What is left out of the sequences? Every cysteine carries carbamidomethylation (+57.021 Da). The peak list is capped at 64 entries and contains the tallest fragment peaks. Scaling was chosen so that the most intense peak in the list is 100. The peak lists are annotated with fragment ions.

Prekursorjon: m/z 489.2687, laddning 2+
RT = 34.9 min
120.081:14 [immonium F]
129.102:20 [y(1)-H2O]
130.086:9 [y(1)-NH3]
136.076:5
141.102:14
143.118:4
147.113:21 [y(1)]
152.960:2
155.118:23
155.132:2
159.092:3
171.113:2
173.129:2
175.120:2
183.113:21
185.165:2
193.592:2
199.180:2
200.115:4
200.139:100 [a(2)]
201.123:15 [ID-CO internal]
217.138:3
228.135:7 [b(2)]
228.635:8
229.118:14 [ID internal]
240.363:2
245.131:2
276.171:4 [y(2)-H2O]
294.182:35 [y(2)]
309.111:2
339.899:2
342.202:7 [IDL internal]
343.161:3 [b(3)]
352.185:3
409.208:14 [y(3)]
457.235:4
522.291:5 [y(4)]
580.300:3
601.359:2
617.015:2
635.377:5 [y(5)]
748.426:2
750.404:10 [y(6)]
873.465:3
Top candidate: NIDLIDFK (confident, 99%)
Mods: none | Precursor mass error: -0.1 ppm | Intensity explained: 69% | Cleavages seen: 6 of 7 | Residues the ladder does not order: N1-I2

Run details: The enzyme used for digestion was trypsin. Peptides were fragmented with HCD and the spectra were recorded on Q Exactive HF.